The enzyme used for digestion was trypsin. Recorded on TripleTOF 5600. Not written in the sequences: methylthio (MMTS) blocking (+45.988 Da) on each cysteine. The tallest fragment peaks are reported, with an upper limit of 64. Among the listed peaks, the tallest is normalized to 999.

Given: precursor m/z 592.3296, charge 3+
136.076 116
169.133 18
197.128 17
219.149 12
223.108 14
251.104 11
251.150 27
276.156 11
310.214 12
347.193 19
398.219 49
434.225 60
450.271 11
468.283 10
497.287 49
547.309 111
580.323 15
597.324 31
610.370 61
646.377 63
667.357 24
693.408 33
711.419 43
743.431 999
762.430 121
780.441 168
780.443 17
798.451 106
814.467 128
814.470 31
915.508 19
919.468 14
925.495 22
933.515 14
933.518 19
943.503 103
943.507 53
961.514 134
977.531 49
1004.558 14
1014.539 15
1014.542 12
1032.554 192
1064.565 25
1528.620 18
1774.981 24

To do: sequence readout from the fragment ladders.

Given a precursor m/z of 592.3296 and a charge of 3+, the neutral mass equals 1773.967 Da.

Reading the y ions from the C-terminus, with water plus a proton (19.018) as the start:
y2 276.156: +257.138 = a gap, perhaps E + K, or R + T
y3 347.193: +71.037 = A
y4 434.225: +87.032 = S
y5 547.309: +113.084 = L/I
y6 646.377: +99.068 = V
y7 743.431: +97.054 = P
y8 814.467: +71.036 = A
y9 977.531: +163.064 = Y
y10 1064.565: +87.034 = S
Last y -> MH+ (whole peptide): 710.41 = residues not identified by this step

b ladder as read from the N-terminus, with a proton (1.007) as the base:
b2 251.150: +250.143 = a gap, perhaps H + L/I
b3 398.219: +147.069 = F
b4 497.287: +99.068 = V
b5 610.370: +113.083 = L/I
b6 711.419: +101.049 = T
b7 798.451: +87.032 = S
b8 961.514: +163.063 = Y
b9 1032.554: +71.040 = A

What the steps support is [250.143 Da]FVLTSYAPVLSA[257.138 Da]; they leave the rest open. L stands for leucine or isoleucine, which have the same mass.

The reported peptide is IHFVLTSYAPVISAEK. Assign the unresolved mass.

250.143 Da is IH, whose residues add up to 250.143.
257.138 Da is EK, whose residues add up to 257.138.
The peptide's calculated mass is 1773.967 Da.

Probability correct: 99%
Peak labels: 136.076 imm Y; 169.133 internal PV-CO; 197.128 internal PV; 223.108 internal SY-CO; 251.104 internal SY; 251.150 b2+; 276.156 y2+; 310.214 internal PVI; 347.193 y3+; 398.219 b3+; 434.225 y4+; 468.283 internal PVISA; 497.287 b4+; 547.309 y5+; 597.324 internal PVISAE; 610.370 b5+; 646.377 y6+; 693.408 b6-H2O+; 711.419 b6+; 743.431 y7+; 780.441 b7-H2O+; 798.451 b7+; 814.467 y8+; 933.518 a8+; 943.503 b8-H2O+; 961.514 b8+; 977.531 y9+; 1004.558 a9+; 1014.542 b9-H2O+; 1032.554 b9+; 1064.565 y10+; 1774.981 parent+